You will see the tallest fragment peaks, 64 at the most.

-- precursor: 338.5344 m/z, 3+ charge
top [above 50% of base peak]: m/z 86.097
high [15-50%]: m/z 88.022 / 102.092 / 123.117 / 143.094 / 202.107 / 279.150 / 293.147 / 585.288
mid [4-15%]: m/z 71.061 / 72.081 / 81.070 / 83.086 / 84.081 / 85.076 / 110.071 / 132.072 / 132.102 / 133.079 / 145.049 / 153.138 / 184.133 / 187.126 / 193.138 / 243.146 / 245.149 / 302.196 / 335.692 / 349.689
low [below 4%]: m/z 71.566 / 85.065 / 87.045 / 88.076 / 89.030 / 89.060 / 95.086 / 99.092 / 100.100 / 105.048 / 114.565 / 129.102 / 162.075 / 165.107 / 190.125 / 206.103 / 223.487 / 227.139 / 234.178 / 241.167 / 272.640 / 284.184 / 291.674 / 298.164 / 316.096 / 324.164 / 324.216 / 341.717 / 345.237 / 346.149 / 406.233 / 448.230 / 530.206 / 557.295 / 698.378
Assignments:
86.097 L/I immonium
110.071 H immonium
132.102 y1
293.147 b5++
349.689 b6++
406.233 b7++
448.230 b4
557.295 a5
585.288 b5
698.378 b6
Sequences that fit:
1. GRSFHILAI: highly likely
Modified residues: none
Chemical formula: C47H76N14O11
Calculated mass: 1012.5818 Da
Source protein: Nucleoporin SEH1 (SEH1L, Q96EE3)
Order taken from the database: G1-F4

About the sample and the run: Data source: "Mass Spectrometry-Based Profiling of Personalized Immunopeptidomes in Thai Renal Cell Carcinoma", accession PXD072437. The sample was prepared from Homo sapiens. Experimental condition: material: kidney tumour tissue; clinical group: renal cell carcinoma; extract: HLA class I immunopeptides (W6/32 immunoprecipitation); fraction: 6. The peptides went into the measurement without being digested by a protease. These spectra were measured on Q Exactive HF.